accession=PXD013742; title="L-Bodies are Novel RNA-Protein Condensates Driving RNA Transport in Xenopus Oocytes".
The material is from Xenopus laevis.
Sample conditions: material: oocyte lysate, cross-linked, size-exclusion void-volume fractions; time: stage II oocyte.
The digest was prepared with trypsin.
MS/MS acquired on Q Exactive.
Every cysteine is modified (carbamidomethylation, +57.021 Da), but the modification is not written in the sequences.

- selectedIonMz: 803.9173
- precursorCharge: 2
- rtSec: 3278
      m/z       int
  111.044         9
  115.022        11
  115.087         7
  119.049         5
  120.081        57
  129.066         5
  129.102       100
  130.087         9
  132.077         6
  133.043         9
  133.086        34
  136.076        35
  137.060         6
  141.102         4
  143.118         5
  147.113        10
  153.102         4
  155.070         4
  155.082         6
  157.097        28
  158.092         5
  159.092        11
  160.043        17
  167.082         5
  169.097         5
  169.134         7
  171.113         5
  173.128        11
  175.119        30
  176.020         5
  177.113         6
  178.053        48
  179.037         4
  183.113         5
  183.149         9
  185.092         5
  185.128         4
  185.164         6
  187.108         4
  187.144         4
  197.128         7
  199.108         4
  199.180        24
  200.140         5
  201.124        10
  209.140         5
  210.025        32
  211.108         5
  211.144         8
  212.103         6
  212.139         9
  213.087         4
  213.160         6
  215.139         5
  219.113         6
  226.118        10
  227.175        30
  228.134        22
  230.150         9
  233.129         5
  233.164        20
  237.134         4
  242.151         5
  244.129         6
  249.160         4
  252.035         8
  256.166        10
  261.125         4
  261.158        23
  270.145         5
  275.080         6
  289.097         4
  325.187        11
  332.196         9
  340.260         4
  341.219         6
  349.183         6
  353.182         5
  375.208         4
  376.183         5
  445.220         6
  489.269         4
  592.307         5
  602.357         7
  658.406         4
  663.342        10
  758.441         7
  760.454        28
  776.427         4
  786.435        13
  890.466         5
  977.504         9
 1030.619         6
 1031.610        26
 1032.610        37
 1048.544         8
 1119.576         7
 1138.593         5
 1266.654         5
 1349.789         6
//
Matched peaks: 147.113 is y1 +K, 376.183 is y3 +DN, 489.269 is y4 +L, 602.357 is y5 +L, 758.441 is y7 +GV, 261.158 is b2 +FL, 375.208 is b3 +N, 129.102 is y1-H2O, 130.087 is y1-NH3, 244.129 is y2-NH3, 233.164 is a2, 120.081 is imm F, 133.043 is imm C(cam)
Peptide call: FLNCNSLGVLLDNK (prob. 0.90)
Share of listed intensity explained: 23%
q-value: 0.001